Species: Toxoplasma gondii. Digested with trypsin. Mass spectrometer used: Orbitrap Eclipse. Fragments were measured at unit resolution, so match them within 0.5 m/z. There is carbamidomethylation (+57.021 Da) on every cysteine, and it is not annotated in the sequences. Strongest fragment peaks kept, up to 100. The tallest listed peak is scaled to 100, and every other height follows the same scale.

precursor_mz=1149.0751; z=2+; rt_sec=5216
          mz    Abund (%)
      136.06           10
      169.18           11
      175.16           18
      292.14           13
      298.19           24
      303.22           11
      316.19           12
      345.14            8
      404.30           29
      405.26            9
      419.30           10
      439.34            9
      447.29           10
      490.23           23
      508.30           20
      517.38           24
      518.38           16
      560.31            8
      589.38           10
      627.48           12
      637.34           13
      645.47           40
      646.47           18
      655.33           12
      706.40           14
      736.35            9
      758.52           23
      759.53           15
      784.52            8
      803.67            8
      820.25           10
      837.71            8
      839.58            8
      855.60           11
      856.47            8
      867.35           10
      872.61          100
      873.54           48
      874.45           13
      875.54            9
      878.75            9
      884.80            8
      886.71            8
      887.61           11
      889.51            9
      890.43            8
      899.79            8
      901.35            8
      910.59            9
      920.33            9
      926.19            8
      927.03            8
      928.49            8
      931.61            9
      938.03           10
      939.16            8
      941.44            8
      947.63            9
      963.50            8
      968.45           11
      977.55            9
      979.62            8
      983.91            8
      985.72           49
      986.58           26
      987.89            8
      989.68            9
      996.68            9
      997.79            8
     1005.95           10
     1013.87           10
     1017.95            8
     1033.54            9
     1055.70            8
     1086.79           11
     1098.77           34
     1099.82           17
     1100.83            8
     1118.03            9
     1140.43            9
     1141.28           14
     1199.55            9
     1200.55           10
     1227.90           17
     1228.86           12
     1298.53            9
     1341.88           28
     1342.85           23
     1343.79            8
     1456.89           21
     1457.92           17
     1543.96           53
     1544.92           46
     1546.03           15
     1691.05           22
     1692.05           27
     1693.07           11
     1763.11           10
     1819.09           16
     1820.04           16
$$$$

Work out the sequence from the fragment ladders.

With m/z 1149.0751 and charge 2+, the precursor has a neutral mass of 2296.136 Da.

y ladder, read from the C-terminal end, beginning with water plus a proton (19.018):
y1 175.16: +156.14 = R
y2 303.22: +128.06 = K/Q
y3 404.30: +101.08 = T
y4 517.38: +113.08 = L/I
y5 645.47: +128.09 = K/Q
y6 758.52: +113.05 = L/I
y7 872.61: +114.09 = N
y8 985.72: +113.11 = L/I
y9 1098.77: +113.05 = L/I
y10 1227.90: +129.13 = E
y11 1341.88: +113.98 = N
y12 1456.89: +115.01 = D
y13 1543.96: +87.07 = S
y14 1691.05: +147.09 = F
y ion 1819.09: +128.04 = a gap that may be K/Q, or A + G (this step gives no order)
Mass difference, last y ion to MH+: 478.05 = a gap that this step does not resolve

b series, read from the N-terminus, starting from a proton (1.007):
b ion 316.19: +315.18 = a gap that may be E + W (this step gives no order)
b ion 1199.55: +883.36 = a gap that this step does not resolve

b 316.19 plus y 1819.09 differs from the neutral mass plus two protons by 162.87 = Y

Together the steps give [315.18 Da]Y[128.04 Da]FSDNELLNL(K/Q)LT(K/Q)R, with each open stretch written as its mass. Read L as L or I.

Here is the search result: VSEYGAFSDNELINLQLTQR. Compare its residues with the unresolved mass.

Gap 315.18 -> VSE (315.143)
Gap 128.04 -> GA (128.059)
Total: 2296.134 Da calculated, 2296.136 Da from the precursor.

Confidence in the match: confident
Assigned peaks:
136.06 immonium Y
169.18 b2-H2O
175.16 y1
298.19 b3-H2O
303.22 y2
316.19 b3
404.30 y3
405.26 y3 M+1
508.30 a5
517.38 y4
589.38 b6-H2O
627.48 y5-H2O
645.47 y5
646.47 y5 M+1
736.35 b7-H2O
758.52 y6
855.60 y7-NH3
856.47 y7-NH3 M+1
872.61 y7
873.54 y7 M+1
928.49 a9
985.72 y8
986.58 y8 M+1
1098.77 y9
1140.43 precursor-H2O 2+
1199.55 b11
1227.90 y10
1228.86 y10 M+1
1341.88 y11
1342.85 y11 M+1
1456.89 y12
1457.92 y12 M+1
1543.96 y13
1544.92 y13 M+1
1691.05 y14
1692.05 y14 M+1
1819.09 y16
1820.04 y16 M+1